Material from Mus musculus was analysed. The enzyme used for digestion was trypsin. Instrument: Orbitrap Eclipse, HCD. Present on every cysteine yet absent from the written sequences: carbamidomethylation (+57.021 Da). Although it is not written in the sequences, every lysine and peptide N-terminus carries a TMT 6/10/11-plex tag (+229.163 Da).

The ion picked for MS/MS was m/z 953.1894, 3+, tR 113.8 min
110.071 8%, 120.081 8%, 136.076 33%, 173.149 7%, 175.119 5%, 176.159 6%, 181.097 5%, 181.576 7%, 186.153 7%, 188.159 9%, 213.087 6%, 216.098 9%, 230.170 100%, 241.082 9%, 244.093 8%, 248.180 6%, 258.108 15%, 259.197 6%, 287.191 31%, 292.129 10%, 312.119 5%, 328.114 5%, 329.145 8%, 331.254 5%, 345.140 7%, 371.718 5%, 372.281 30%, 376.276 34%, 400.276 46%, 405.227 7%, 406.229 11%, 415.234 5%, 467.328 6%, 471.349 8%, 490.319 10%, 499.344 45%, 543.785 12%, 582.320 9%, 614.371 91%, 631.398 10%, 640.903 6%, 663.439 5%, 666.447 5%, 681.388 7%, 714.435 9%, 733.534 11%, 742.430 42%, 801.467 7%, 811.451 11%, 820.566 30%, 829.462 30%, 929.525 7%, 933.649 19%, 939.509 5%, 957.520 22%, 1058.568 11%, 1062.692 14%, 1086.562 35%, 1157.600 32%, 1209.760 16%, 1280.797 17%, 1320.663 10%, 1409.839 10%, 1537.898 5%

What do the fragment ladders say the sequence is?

Precursor: m/z 953.1894; charge: 3+; neutral mass: 2856.546 Da.

y-ion ladder, read starting at the C-terminus, from H2O plus a proton (19.018):
y1 376.276: +357.258 = K(+229.16)
y2 733.534: +357.258 = K(+229.16)
y3 820.566: +87.032 = S
y4 933.649: +113.083 = L/I
y5 1062.692: +129.043 = E
y6 1209.760: +147.068 = F
y7 1280.797: +71.037 = A
y8 1409.839: +129.042 = E
y9 1537.898: +128.059 = Q
From the last y ion to the whole peptide (MH+): 1319.66 = a stretch that the mass alone does not identify

Here is the b series, read from the N-terminus and starting from a proton (1.007):
b1 287.191: +286.184 = G with the terminal +229.16
b2 400.276: +113.085 = L/I
b3 499.344: +99.068 = V
b4 614.371: +115.027 = D
b5 742.430: +128.059 = Q
b6 829.462: +87.032 = S
b7 957.520: +128.058 = Q
b8 1086.562: +129.042 = a mass that would fit E
b9 1157.600: +71.038 = A
b10 1320.663: +163.063 = Y

Partial sequence: GLVDQSQ<129.042>AYQEAFELSKK. Mass does not tell L from I, so L stands for either.

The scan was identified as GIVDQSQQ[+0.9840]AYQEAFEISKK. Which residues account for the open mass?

Q[+0.9840] accounts for the 129.042 gap (calc. 129.043).
The whole peptide comes to 2856.548 Da, against 2856.546 measured.

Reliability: 99%
Ions assigned: 230.170 = tag ion, 614.371 = b4, 400.276 = b2, 499.344 = b3, 742.430 = b5, 1086.562 = b8, 376.276 = y1, 136.076 = immonium Y, 1157.600 = b9, 287.191 = b1, 820.566 = y3, 372.281 = a2, 829.462 = b6, 957.520 = b7, 933.649 = y4, 1280.797 = y7, 1209.760 = y6, 258.108 = internal QQ[+0.9840], 1062.692 = y5, 733.534 = y2, 1058.568 = y14^2+, 811.451 = b6-H2O, 1409.839 = y8, 1320.663 = b10, 292.129 = internal YQ, 216.098 = internal QS, 714.435 = a5, 244.093 = internal DQ, 471.349 = a3, 329.145 = internal QQ[+0.9840]A, 120.081 = immonium F, 801.467 = a6, 929.525 = a7, 345.140 = internal SQQ[+0.9840], 259.197 = a1, 467.328 = y4^2+, 640.903 = y7^2+, 939.509 = b7-H2O, 1537.898 = y9